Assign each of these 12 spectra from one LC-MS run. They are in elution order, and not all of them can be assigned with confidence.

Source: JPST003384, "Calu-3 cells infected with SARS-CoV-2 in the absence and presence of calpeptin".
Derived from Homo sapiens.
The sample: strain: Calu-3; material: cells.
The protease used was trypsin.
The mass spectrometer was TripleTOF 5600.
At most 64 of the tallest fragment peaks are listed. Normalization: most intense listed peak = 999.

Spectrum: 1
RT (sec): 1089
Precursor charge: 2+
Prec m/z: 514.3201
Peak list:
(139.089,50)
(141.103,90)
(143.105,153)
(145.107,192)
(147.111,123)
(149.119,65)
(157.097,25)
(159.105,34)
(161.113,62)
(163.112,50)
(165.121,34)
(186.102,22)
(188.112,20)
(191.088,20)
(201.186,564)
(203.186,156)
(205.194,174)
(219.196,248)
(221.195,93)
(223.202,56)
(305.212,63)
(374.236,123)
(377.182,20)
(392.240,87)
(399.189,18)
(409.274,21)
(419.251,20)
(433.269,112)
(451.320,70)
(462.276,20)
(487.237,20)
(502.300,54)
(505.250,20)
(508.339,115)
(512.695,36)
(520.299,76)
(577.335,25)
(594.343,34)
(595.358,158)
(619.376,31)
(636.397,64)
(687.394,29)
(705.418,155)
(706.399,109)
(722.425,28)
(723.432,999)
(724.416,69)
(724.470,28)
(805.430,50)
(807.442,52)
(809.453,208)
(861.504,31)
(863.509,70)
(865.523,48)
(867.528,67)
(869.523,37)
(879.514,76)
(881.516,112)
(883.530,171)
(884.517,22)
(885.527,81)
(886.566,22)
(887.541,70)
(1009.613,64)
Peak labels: -
Likeliest peptide: none found
Neutral mass: 1026.626 Da

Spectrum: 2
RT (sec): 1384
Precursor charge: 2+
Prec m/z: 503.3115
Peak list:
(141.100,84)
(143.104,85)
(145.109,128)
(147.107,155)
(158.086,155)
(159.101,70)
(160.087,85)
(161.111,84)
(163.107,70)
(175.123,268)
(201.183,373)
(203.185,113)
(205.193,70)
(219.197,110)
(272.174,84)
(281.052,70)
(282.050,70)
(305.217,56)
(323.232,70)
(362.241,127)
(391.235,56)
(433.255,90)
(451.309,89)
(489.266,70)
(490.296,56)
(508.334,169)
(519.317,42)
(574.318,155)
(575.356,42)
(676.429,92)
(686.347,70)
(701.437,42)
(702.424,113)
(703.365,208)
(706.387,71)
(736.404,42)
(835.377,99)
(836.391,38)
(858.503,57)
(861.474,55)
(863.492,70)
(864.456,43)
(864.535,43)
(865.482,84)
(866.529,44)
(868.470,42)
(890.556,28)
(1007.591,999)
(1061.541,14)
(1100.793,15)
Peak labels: -
Likeliest peptide: unknown
Neutral mass: 1004.608 Da

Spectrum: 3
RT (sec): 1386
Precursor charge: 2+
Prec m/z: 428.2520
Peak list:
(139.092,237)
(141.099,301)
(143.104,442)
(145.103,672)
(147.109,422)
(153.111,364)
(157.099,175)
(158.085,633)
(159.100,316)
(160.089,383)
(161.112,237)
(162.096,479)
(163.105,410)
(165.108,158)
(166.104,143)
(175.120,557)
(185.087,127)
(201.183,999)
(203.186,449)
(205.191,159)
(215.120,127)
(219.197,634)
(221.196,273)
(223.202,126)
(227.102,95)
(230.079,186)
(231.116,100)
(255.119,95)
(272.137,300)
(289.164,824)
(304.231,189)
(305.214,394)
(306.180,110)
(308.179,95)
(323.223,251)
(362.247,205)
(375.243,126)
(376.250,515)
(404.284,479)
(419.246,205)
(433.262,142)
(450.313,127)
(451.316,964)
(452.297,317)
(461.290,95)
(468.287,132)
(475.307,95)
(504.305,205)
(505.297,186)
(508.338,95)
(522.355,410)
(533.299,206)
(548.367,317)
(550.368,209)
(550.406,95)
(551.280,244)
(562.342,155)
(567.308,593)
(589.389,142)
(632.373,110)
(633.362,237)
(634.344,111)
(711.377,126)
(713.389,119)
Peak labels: -
Likeliest peptide: none found
Neutral mass: 854.489 Da

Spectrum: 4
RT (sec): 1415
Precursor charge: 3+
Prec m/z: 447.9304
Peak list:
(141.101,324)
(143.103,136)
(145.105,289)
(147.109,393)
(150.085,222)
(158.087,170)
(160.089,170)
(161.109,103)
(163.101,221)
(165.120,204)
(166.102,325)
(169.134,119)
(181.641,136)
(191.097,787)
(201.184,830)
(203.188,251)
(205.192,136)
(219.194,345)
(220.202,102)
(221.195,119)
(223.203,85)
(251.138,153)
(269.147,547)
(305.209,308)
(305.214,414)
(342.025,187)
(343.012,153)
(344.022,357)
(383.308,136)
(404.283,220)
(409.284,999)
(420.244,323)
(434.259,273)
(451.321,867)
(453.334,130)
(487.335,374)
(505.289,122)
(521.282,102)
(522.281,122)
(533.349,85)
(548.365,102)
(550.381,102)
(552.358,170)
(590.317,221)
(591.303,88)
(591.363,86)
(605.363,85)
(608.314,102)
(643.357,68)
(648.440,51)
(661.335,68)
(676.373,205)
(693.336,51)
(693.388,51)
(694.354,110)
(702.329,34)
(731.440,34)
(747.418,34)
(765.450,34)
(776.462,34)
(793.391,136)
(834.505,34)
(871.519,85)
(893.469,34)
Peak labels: -
Likeliest peptide: no confident match
Neutral mass: 1340.769 Da

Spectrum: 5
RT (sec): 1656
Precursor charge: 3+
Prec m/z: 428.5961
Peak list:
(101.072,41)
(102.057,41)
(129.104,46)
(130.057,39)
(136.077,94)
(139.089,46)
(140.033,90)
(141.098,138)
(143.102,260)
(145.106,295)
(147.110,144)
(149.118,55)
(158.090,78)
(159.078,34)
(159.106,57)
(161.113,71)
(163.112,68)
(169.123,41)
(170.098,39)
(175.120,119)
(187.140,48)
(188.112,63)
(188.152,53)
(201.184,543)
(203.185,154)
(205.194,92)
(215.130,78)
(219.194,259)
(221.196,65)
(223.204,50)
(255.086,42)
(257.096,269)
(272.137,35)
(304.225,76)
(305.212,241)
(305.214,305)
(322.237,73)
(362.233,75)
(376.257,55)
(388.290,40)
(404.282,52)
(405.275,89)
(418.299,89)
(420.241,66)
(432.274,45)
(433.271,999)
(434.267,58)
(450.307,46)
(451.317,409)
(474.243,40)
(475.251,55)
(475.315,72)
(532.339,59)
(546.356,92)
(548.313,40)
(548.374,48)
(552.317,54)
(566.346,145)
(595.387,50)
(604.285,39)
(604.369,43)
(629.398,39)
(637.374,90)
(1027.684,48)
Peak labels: intact tag 305.214 | b1+ 376.257 | y1+ 451.317 | b3+ 546.356 | b4-H2O+ 629.398 | y3+ 637.374
Likeliest peptide: (itraq8)-AAVTEGK(itraq8), probability 0.20; alternatively (itraq8)-GLGVDSK(itraq8), probability 0.05
The evidence is split between these peptides.
Neutral mass: 1282.766 Da

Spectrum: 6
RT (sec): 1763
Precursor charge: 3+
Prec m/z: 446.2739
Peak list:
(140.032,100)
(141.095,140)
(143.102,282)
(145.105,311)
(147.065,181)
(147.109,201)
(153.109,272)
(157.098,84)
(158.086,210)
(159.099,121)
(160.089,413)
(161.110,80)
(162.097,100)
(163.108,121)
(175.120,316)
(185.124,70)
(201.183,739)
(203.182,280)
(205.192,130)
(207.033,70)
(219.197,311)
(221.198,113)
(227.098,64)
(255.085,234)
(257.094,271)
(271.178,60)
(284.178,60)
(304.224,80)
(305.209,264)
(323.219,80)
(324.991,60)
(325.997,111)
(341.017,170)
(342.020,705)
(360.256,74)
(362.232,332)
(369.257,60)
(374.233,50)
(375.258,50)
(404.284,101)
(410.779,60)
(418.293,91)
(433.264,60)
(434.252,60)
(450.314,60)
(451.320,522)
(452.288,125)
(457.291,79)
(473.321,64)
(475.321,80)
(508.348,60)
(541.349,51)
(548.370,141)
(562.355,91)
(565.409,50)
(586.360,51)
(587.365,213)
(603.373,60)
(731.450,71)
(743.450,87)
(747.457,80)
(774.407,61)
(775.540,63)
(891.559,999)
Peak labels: -
Likeliest peptide: no confident match
Neutral mass: 1335.800 Da

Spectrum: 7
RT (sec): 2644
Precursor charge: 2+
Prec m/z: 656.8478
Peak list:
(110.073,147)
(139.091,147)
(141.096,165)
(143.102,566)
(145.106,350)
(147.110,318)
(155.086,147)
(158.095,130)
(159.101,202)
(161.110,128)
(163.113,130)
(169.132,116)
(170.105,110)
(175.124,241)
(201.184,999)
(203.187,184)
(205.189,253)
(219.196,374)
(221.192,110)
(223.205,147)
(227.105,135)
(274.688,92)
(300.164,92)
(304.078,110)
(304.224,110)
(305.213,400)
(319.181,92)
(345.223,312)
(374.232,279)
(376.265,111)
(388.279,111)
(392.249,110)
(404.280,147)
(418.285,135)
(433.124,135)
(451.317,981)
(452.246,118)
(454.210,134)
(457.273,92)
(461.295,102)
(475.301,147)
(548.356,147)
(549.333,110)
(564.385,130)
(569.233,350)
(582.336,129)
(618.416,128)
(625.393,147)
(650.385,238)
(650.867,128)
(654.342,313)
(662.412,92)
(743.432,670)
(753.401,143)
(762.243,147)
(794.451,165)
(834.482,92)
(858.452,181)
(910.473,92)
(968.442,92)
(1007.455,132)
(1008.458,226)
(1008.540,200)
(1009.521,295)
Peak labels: -
Likeliest peptide: unassigned
Neutral mass: 1311.681 Da

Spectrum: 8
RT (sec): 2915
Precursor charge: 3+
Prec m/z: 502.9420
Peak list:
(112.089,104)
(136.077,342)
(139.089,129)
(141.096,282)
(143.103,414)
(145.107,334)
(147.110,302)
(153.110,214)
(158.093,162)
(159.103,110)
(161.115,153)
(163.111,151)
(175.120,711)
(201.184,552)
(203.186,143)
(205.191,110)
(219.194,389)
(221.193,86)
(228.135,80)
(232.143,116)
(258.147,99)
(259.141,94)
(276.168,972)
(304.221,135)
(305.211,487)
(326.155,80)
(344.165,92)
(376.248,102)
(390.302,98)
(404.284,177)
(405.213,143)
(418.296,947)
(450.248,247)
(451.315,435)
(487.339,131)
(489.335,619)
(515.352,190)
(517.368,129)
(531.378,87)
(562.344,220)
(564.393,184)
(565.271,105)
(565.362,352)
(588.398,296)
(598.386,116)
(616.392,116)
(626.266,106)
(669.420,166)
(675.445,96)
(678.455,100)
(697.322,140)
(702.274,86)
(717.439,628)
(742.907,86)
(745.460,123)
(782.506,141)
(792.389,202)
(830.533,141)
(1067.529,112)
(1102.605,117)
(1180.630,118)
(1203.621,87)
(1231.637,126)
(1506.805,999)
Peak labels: -
Likeliest peptide: no reliable match
Neutral mass: 1505.804 Da

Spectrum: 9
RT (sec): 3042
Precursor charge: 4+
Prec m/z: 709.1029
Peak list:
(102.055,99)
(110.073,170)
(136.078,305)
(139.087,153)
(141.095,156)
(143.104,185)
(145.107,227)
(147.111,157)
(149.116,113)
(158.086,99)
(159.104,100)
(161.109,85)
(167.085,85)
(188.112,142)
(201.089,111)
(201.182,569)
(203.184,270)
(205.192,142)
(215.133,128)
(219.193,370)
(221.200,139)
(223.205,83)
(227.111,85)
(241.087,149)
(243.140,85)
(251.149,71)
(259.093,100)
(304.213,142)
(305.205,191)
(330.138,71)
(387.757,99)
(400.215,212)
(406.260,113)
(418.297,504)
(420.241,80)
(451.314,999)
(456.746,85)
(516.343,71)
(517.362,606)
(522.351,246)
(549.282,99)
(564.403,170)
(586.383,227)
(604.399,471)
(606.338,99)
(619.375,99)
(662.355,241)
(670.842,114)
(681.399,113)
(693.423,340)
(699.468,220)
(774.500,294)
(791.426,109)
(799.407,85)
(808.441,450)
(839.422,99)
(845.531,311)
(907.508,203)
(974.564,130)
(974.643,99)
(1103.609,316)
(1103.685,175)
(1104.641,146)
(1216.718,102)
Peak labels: -
Likeliest peptide: no confident match
Neutral mass: 2832.382 Da

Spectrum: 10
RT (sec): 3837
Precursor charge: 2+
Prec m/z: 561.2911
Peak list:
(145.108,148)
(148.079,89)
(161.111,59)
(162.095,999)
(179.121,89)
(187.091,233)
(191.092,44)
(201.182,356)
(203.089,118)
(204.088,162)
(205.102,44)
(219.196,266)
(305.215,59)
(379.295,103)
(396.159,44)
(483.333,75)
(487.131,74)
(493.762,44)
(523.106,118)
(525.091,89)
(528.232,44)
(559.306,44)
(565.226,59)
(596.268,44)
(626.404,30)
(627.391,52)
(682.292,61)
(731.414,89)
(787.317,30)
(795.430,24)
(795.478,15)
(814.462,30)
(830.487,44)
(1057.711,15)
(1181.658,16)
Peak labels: -
Likeliest peptide: no confident match
Neutral mass: 1120.568 Da

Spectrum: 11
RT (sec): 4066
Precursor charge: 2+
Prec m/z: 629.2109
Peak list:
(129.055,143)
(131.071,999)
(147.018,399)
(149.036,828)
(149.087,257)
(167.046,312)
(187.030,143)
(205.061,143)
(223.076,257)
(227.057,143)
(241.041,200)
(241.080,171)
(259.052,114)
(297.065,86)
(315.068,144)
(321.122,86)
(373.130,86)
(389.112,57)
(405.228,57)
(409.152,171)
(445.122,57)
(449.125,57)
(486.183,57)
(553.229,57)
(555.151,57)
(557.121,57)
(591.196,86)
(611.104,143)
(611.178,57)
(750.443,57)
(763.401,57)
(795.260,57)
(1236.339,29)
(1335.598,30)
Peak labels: -
Likeliest peptide: unidentified
Neutral mass: 1256.407 Da

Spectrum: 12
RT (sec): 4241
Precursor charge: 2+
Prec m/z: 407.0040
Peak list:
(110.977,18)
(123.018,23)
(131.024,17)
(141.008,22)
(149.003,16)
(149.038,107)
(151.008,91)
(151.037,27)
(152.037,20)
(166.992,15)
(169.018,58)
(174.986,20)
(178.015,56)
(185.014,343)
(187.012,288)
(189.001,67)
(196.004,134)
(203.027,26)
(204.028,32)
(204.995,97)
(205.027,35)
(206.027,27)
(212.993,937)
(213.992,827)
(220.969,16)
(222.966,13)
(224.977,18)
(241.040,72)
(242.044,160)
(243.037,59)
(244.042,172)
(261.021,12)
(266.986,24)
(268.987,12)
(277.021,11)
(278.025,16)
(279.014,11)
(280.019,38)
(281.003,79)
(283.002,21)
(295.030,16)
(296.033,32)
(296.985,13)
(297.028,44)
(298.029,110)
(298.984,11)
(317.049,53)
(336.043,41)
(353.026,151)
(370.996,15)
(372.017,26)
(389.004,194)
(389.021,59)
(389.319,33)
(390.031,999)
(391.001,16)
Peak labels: -
Likeliest peptide: none found
Neutral mass: 811.993 Da